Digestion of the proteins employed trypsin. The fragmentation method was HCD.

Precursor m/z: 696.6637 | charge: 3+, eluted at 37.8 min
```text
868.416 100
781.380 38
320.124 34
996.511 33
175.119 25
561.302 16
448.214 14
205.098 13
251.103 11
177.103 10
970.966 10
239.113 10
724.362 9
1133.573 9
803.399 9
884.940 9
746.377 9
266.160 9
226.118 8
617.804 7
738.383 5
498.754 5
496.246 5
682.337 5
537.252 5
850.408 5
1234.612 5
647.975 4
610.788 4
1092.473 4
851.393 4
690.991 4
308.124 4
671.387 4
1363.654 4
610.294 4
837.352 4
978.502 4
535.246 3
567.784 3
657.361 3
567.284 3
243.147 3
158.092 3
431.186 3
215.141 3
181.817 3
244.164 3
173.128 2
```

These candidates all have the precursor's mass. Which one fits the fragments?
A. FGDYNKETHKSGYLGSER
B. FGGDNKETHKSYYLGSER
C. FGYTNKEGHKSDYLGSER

Option A, FGDYNKETHKSGYLGSER.

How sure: 99%
Labelled peaks:
y1-NH3 158.092
y1 175.119
a2 177.103
b2 205.098
internal-TH 239.113
internal-NK 243.147
internal-HK 266.160
internal-SGY 308.124
b3 320.124
y4-NH3 431.186
y4 448.214
y9²⁺ 498.754
y5 561.302
y10²⁺ 567.284
y10²⁺ iso1 567.784
b10²⁺ 610.788
y11²⁺ 617.804
y12²⁺ 682.337
precursor-NH3³⁺ 690.991
y6 724.362
y13²⁺ 746.377
y7 781.380
y14²⁺ 803.399
b7-NH3 837.352
y8-H2O 850.408
y8-NH3 851.393
y8 868.416
y15²⁺ 884.940
y17²⁺ 970.966
y9-H2O 978.502
y9 996.511
b9 1092.473
y10 1133.573
y11 1234.612
y12 1363.654